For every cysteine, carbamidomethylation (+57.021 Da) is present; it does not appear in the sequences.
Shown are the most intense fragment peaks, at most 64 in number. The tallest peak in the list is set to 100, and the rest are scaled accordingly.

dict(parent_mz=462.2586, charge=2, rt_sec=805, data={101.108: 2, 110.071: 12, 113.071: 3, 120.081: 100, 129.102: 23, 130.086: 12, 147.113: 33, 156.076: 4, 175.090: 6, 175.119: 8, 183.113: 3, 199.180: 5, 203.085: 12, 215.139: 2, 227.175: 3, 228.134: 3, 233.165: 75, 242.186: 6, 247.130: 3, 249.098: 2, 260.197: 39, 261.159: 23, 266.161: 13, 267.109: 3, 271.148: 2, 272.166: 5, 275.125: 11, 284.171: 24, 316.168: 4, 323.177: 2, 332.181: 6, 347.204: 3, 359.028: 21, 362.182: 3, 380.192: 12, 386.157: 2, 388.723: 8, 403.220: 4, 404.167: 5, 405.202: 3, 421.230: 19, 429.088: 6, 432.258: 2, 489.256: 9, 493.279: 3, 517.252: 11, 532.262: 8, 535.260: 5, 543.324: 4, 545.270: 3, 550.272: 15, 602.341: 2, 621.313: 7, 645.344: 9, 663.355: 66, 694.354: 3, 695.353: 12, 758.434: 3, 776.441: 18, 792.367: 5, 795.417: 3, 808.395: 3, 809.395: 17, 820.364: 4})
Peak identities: 101.108 imm K, 110.071 imm H, 120.081 imm F, 129.102 y1-H2O, 130.086 y1-NH3, 147.113 y1, 199.180 int LL-CO, 227.175 int LL, 233.165 a2, 247.130 int HH-CO, 249.098 int EH-H2O, 261.159 b2, 266.161 y2-H2O, 267.109 int EH, 275.125 int HH, 284.171 y2, 323.177 y5-H2O^2, 332.181 y5^2, 362.182 int LEH-H2O, 380.192 int LEH, 386.157 int EHH-H2O, 388.723 y6^2, 403.220 y3-H2O, 404.167 int EHH, 421.230 y3, 493.279 int LLEH, 517.252 int LEHH, 532.262 y4-H2O, 550.272 y4, 645.344 y5-H2O, 663.355 y5, 758.434 y6-H2O, 776.441 y6
Matches:
* FLLEHHK 0.99
Precursor error: +0.2 ppm; Backbone bonds with an ion: 6 of 6; Protein: DCN1-like protein 1 (DCUN1D1, Q96GG9); Species: Homo sapiens; Precursor neutral mass: 922.503 Da

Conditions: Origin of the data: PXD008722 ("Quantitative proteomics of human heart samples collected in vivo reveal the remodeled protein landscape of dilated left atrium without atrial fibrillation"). The sample was sourced from Homo sapiens. Recorded for this sample: material: right atrium biopsy; clinical group: mitral valve regurgitation; fraction: 9. The sample was digested using trypsin. Instrument: Q Exactive (fragmentation by HCD).